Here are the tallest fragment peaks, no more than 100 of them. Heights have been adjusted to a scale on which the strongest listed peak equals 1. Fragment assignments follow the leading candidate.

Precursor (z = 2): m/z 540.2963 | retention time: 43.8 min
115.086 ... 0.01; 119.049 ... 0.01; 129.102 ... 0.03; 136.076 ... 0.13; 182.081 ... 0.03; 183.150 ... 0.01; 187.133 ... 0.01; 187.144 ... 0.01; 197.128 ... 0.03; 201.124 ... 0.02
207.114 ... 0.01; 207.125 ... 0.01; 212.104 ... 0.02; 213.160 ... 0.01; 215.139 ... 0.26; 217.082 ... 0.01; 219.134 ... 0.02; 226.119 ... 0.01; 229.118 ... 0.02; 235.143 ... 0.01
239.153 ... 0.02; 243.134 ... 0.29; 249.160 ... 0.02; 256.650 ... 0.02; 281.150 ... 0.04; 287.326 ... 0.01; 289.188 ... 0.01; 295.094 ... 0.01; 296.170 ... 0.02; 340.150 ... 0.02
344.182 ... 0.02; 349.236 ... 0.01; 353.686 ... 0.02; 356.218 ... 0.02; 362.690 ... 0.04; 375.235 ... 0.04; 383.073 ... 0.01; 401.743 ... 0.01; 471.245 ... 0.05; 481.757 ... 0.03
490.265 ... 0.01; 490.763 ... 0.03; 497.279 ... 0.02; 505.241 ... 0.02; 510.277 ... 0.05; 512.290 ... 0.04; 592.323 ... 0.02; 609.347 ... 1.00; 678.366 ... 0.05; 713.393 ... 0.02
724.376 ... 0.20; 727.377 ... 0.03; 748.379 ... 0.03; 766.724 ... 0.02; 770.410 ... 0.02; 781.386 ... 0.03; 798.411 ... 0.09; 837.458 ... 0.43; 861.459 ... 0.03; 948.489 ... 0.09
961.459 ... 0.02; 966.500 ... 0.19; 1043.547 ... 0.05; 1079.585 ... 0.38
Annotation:
609.347: y5
837.458: y7
1079.585: precursor
243.134: b2
215.139: a2
724.376: y6
966.500: y8
948.489: y8-H2O
471.245: b4
375.235: y3
512.290: y4
362.690: y6++
481.757: b8++
861.459: b7
229.118: int. ID
201.124: y2-H2O
256.650: y4++
296.170: y5-H2O++
356.218: b3
592.323: y5-NH3
353.686: y6-H2O++
219.134: y2
Peptide call: IEIDPHRTV
Match probability: 99%
PTMs: none
Elemental formula: C47H78N14O15
Calculated mass: 1078.5771 Da
Mass error: +0.9 ppm
Matched intensity: 76%
Bond coverage: 8 of 8
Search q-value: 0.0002
Protein match: 7-methylguanosine phosphate-specific 5'-nucleotidase (NT5C3B, Q969T7)
Taxon: Homo sapiens

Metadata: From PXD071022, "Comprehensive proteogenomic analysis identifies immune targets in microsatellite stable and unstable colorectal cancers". Organism: Homo sapiens. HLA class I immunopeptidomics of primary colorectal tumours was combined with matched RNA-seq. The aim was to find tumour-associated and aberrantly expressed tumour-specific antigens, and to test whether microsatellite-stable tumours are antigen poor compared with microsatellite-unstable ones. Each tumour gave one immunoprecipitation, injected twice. No protease was used to prepare these peptides. MS used: Orbitrap Ascend.